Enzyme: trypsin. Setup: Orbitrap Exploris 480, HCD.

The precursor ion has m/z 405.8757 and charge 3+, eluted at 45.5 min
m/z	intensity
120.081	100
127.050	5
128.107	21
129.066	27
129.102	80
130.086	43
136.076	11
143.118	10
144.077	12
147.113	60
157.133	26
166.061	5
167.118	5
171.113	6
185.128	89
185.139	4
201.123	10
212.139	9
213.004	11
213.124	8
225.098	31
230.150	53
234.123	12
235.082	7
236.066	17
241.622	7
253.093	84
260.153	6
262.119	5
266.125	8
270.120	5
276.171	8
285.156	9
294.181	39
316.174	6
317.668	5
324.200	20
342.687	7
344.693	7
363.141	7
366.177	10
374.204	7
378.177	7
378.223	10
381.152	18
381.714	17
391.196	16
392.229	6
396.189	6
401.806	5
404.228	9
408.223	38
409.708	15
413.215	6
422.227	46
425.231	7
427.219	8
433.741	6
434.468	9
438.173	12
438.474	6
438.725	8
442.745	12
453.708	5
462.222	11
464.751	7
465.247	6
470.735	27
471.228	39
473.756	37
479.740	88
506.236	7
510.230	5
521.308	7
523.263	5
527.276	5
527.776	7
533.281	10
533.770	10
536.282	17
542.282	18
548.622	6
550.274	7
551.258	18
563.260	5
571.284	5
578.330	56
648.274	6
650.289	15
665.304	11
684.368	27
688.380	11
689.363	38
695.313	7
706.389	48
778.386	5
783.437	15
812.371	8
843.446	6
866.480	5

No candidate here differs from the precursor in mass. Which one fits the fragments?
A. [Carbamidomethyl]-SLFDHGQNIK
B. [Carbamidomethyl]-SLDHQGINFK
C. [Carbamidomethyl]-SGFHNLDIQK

Answer: B
Matched b and y ions: 3 for A, 12 for B and 3 for C.

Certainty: 0.90
Labelled peaks:
- immonium F, 120.081
- y8^2+, 479.740
- int(DH), 253.093
- y1-H2O, 129.102
- y1, 147.113
- y5, 578.330
- a2, 230.150
- y6, 706.389
- y7^2+, 422.227
- y1-NH3, 130.086
- y8-NH3^2+, 471.228
- y2, 294.181
- y6-NH3, 689.363
- y3, 408.223
- int(DH-CO), 225.098
- y8-H2O^2+, 470.735
- int(DHQ), 381.152
- y9^2+, 536.282
- y3-NH3, 391.196
- int(NF-CO), 234.123
- int(DHQG), 438.173
- int(LDH), 366.177
- int(GI-CO), 143.118
- int(GIN), 285.156
- y2-H2O, 276.171
- int(HQ), 266.125
- y4, 521.308
- b6, 695.313
- b7-NH3^2+, 396.189
- y7, 843.446
- int(GI), 171.113
- int(QGIN), 413.215
- int(NF), 262.119
- b4, 510.230
- y9-H2O^2+, 527.276